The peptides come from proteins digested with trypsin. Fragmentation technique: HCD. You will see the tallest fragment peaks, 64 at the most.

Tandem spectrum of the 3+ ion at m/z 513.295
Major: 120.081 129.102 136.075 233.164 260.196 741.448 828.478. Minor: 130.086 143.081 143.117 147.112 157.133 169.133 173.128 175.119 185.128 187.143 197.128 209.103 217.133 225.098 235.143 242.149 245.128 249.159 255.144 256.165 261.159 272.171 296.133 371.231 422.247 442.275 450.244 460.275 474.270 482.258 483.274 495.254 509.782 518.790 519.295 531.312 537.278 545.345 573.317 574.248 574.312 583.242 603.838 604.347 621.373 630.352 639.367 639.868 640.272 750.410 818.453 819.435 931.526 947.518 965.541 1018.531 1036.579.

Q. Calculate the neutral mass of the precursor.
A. 1536.863 Da, i.e. (m/z − 1.00728) × 3.

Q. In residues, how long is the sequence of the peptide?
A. It contains 15 residues.

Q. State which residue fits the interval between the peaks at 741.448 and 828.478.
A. The two peaks differ by 87.030; this matches serine (S), residue mass 87.032.

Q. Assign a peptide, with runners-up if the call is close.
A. {"FLAAVAHSPLAAQ(deam)LK": 0.99}

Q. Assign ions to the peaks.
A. 147.112 is y1 | 260.196 is y2 | 460.275 is y4 | 531.312 is y5 | 741.448 is y7 | 371.231 is y7²⁺ | 828.478 is y8 | 965.541 is y9 | 483.274 is y9²⁺ | 1036.579 is y10 | 518.790 is y10²⁺ | 603.838 is y12²⁺ | 639.367 is y13²⁺ | 261.159 is b2 | 129.102 is y1-H2O | 130.086 is y1-NH3 | 947.518 is y9-H2O | 474.270 is y9-H2O²⁺ | 509.782 is y10-H2O²⁺ | 630.352 is y13-H2O²⁺ | 233.164 is a2 | 143.081 is int(AA) | 157.133 is int(LA-CO) | 185.128 is int(LA) | 209.103 is int(AH) | 225.098 is int(HS) | 242.149 is int(AAV) | 256.165 is int(LAA) | 296.133 is int(AHS) | 482.258 is int(PLAAQ(deam)) | 120.081 is F immonium | 519.295 is y10²⁺ M+1 | 639.868 is y13²⁺ M+1

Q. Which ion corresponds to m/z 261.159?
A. m/z: 261.159 | Ion: b2 | Description: the first 2 residues (FL), charge 1+